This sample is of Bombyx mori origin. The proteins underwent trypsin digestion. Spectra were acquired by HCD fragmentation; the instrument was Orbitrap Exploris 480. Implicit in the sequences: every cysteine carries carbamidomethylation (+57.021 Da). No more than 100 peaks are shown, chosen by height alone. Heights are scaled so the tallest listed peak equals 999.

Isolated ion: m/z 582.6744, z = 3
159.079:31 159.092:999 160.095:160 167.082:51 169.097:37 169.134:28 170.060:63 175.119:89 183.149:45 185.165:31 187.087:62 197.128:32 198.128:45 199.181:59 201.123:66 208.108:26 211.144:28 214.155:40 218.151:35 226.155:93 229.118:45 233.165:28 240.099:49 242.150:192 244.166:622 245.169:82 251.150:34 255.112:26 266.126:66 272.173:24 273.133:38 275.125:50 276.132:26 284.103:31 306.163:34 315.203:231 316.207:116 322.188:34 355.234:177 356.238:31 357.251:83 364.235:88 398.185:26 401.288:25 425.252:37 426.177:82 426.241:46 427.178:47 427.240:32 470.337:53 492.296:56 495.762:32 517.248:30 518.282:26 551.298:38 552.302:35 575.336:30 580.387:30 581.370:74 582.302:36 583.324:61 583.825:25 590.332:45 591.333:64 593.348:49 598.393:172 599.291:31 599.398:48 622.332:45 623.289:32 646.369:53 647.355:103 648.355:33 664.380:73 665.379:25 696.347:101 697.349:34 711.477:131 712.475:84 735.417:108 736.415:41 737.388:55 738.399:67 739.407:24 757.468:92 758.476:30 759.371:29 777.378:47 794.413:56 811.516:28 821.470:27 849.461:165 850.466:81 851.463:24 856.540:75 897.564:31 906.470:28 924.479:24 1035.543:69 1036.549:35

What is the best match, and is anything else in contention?
  ILHQTAANWLQLLPK	99%

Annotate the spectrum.
immonium W (159.09) | immonium W isotope (160.10) | LP-CO internal (183.15) | a2 (199.18) | LP internal (211.14) | LQ-CO internal (214.16) | y2-H2O (226.16) | LQ internal (242.15) | y2 (244.17) | y2 isotope (245.17) | LH internal (251.15) | HQ internal (266.13) | LQL internal (355.23) | LQL internal isotope (356.24) | y3 (357.25) | b3 (364.24) | y4 (470.34) | b4 (492.30) | b9++ (518.28) | b5-H2O (575.34) | b5 (593.35) | y5 (598.39) | y5 isotope (599.40) | b6-H2O (646.37) | b6-NH3 (647.36) | b6-NH3 isotope (648.36) | b6 (664.38) | b6 isotope (665.38) | y6 (711.48) | y6 isotope (712.48) | b7 (735.42) | b7 isotope (736.42) | a8 (821.47) | b8 (849.46) | b8 isotope (850.47) | b8 2nd isotope (851.46) | y7 (897.56) | b9 (1035.54) | b9 isotope (1036.55)